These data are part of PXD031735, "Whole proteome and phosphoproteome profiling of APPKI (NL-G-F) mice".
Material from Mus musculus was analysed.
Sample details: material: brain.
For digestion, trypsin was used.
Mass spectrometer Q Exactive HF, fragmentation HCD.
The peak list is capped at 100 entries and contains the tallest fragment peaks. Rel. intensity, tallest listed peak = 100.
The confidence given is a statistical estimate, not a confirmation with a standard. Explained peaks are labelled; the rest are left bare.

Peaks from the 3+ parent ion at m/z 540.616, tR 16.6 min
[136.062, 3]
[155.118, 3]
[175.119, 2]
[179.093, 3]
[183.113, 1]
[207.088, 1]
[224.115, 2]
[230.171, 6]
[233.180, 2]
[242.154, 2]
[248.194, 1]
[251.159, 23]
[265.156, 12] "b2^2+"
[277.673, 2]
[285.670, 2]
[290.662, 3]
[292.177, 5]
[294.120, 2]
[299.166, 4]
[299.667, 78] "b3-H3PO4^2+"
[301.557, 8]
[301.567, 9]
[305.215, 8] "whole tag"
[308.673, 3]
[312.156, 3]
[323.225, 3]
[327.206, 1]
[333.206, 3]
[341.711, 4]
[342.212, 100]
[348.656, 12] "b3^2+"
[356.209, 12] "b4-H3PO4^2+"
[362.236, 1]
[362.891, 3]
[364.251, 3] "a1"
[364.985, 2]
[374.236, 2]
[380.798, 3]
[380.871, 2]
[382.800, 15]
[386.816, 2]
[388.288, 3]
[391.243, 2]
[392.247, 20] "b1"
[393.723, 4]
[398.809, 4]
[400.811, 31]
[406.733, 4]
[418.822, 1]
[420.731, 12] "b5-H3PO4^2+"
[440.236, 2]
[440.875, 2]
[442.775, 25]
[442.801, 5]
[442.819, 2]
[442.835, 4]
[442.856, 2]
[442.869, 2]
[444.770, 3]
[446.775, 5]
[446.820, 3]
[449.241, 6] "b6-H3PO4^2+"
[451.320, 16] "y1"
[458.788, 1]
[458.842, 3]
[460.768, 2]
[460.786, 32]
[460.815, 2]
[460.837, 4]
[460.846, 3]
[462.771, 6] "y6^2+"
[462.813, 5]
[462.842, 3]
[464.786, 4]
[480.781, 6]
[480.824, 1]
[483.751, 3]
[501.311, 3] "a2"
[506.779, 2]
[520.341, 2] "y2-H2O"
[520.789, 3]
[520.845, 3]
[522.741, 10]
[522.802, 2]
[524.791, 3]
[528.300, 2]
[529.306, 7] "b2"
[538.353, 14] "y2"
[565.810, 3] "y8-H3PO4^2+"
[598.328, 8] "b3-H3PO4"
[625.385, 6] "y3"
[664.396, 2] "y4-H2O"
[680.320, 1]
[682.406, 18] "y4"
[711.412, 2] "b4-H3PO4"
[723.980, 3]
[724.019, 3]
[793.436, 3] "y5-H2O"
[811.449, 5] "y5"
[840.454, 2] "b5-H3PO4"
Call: (+304.21)-SHS(+79.97)LEGSSK(+304.21) (prob. 0.99)
Formula: C53[13C]14H113N14[15N]4O25P
Calculated monoisotopic mass: 1618.8213 Da
Intensity explained: 37%
Cleavages seen: 8 of 8
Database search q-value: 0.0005
Source protein: Disks large-associated protein 2 (Dlgap2, Q8BJ42)
Residues: 246-254
Residues whose order the peaks leave open: none